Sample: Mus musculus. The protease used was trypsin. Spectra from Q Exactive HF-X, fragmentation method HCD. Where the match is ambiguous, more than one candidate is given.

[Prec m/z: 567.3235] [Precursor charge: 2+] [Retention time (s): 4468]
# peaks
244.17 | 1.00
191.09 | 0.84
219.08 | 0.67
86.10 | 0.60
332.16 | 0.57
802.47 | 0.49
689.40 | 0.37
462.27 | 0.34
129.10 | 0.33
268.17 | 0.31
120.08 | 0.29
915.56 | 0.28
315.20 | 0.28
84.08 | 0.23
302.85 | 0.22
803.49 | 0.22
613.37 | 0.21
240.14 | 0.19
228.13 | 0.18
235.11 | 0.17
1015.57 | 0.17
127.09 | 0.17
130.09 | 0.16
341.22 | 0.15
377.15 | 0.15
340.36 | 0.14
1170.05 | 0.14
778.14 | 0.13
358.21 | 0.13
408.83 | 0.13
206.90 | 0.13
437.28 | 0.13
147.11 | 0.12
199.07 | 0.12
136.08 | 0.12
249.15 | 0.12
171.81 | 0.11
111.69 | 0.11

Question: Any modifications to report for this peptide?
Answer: Yes, it is modified: oxidation on M1.

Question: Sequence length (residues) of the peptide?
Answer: Number of residues: 10.

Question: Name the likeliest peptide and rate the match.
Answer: M(+15.99)ALLNIFAPK [very high]

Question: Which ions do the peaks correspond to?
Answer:
- immonium K-NH3, 84.08
- immonium L/I, 86.10
- immonium F, 120.08
- y1-H2O, 129.10
- y1-NH3, 130.09
- y1, 147.11
- a2, 191.09
- b2, 219.08
- int. LN, 228.13
- y2, 244.17
- b3-CH4SO, 268.17
- y3, 315.20
- b3, 332.16
- y4, 462.27
- y6, 689.40
- y7, 802.47
- y8, 915.56